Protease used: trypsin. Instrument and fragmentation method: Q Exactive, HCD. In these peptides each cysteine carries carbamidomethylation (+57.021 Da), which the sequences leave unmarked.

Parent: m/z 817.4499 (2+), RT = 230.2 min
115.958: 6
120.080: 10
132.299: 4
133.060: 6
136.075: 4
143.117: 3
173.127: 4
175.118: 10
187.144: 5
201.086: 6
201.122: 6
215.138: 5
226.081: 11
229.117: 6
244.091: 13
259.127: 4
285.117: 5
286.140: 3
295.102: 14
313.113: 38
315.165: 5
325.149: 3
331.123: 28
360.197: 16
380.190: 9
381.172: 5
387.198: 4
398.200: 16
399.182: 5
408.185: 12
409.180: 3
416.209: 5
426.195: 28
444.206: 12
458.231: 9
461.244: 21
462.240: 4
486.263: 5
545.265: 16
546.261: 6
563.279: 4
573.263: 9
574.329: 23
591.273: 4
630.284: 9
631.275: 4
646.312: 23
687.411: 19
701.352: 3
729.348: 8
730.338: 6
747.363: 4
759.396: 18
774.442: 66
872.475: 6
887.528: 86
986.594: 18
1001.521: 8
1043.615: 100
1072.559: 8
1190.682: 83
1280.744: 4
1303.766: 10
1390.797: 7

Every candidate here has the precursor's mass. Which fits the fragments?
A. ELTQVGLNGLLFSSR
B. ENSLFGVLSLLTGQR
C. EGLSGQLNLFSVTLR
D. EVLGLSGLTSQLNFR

B fits best.

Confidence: 99%
Matched peaks: immonium F = 120.080, int. SL-CO = 173.127, y1 = 175.118, int. LT-CO = 187.144, int. SL = 201.122, int. LT = 215.138, b2-H2O = 226.081, b2 = 244.091, b3-H2O = 313.113, int. NSL = 315.165, b3 = 331.123, y3 = 360.197, a4 = 416.209, b4-H2O = 426.195, b4 = 444.206, y4 = 461.244, a5 = 563.279, b5-H2O = 573.263, y5 = 574.329, b5 = 591.273, b6-H2O = 630.284, b6-NH3 = 631.275, y6 = 687.411, b7-H2O = 729.348, b7-NH3 = 730.338, b7 = 747.363, y7 = 774.442, y8 = 887.528, y9 = 986.594, y10 = 1043.615, y11 = 1190.682, y12 = 1303.766, y13 = 1390.797